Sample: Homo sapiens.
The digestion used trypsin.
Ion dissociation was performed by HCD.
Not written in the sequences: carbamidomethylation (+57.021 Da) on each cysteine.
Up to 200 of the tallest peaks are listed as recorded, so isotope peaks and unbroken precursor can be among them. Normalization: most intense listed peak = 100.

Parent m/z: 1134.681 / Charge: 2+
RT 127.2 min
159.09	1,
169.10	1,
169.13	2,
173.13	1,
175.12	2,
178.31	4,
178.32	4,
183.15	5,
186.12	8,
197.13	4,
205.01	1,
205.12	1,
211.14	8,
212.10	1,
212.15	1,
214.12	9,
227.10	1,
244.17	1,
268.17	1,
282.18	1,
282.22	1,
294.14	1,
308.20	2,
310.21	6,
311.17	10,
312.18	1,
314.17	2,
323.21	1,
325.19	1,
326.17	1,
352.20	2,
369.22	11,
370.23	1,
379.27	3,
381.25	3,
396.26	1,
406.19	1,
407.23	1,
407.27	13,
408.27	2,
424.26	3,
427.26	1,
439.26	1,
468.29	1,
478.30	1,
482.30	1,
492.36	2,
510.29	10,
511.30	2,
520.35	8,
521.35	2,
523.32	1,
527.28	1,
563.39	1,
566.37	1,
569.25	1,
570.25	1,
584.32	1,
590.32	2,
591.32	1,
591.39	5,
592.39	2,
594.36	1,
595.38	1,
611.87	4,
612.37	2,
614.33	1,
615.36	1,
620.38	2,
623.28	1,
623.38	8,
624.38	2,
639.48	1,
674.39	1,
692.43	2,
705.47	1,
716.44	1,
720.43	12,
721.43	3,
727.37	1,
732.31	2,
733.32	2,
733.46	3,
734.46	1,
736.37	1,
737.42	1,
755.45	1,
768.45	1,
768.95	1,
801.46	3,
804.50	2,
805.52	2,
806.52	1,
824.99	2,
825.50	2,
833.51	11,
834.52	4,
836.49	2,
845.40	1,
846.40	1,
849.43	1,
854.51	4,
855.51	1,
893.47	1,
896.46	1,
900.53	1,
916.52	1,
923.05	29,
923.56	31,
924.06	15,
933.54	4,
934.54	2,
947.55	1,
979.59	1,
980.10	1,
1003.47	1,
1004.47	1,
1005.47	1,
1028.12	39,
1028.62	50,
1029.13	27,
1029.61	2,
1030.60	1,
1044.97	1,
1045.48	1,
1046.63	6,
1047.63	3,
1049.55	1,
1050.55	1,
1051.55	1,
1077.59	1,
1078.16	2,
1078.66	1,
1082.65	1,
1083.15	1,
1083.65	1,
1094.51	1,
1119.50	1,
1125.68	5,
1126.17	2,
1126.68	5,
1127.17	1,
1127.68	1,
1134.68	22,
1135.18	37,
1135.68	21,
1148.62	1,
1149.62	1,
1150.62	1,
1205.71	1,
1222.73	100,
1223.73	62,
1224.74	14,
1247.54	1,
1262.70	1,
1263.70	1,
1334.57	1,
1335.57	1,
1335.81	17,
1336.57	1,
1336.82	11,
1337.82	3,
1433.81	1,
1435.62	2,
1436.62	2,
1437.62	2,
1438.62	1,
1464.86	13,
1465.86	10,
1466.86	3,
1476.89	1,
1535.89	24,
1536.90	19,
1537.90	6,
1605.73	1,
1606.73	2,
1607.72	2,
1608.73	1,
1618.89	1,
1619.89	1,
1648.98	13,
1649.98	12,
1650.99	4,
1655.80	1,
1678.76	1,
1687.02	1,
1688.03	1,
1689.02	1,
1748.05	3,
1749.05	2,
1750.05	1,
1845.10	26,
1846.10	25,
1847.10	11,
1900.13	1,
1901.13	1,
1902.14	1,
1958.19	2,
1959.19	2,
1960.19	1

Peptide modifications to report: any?
No, nothing to report.

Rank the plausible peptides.
1. NVPLPVIAELPPKVSVFVPPR - confident

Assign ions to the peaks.
175.12 y1; 369.22 y3; 468.29 y4; 615.36 y5; 801.46 y7; 900.53 y8; 1125.68 y10; 1222.73 y11; 611.87 y11++; 1335.81 y12; 1464.86 y13; 1535.89 y14; 768.45 y14++; 1648.98 y15; 824.99 y15++; 1748.05 y16; 1845.10 y17; 923.05 y17++; 1958.19 y18; 979.59 y18++; 1028.12 y19++; 214.12 b2; 311.17 b3; 424.26 b4; 620.38 b6; 733.46 b7; 804.50 b8; 933.54 b9; 1046.63 b10; 1900.13 b18; 352.20 y3-NH3; 1205.71 y11-NH3; 294.14 b3-NH3; 407.23 b4-NH3; 716.44 b7-NH3; 916.52 b9-NH3; 186.12 a2; 396.26 a4; 705.47 a7; 1134.68 prec++; 169.13 VP-CO internal; 183.15 PL-CO internal; 197.13 VP internal; 211.14 PL internal; 308.20 PLP internal; 310.21 VPL internal; 314.17 IAE internal; 323.21 PPK internal; 381.25 PVIA internal; 407.27 VPLP internal; 427.26 IAEL internal; 510.29 PVIAE internal; 520.35 PLPVI internal; 591.39 PLPVIA internal; 623.38 PVIAEL internal; 212.15 PL internal 13C; 312.18 b3 13C; 370.23 y3 13C; 408.27 VPLP internal 13C; 511.30 PVIAE internal 13C; 521.35 PLPVI internal 13C; 592.39 PLPVIA internal 13C; 612.37 y11++ 13C; 624.38 PVIAEL internal 13C; 734.46 b7 13C; 768.95 y14++ 13C; 825.50 y15++ 13C; 923.56 y17++ 13C; 924.06 y17++ 13C2; 934.54 b9 13C; 980.10 y18++ 13C; 1028.62 y19++ 13C; 1029.13 y19++ 13C2; 1047.63 b10 13C; 1126.68 y10 13C; 1127.68 y10 13C2; 1135.18 prec++ 13C; 1135.68 prec++ 13C2; 1223.73 y11 13C; 1224.74 y11 13C2; 1336.82 y12 13C; 1337.82 y12 13C2; 1465.86 y13 13C; 1466.86 y13 13C2; 1536.90 y14 13C; 1537.90 y14 13C2; 1649.98 y15 13C; 1650.99 y15 13C2; 1749.05 y16 13C; 1750.05 y16 13C2; 1846.10 y17 13C; 1847.10 y17 13C2; 1901.13 b18 13C; 1902.14 b18 13C2; 1959.19 y18 13C; 1960.19 y18 13C2

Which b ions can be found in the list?
b2, b3, b4, b6, b7, b8, b9, b10 and b18.

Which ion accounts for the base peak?
The peak at m/z 1222.73 is assigned to y11, which represents the last 11 residues (PPKVSVFVPPR), charge 1+.

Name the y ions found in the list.
y1, y3, y4, y5, y7, y8, y10, y11, y12, y13, y14, y15, y16, y17, y18 and y19.

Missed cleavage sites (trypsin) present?
1 (after K13).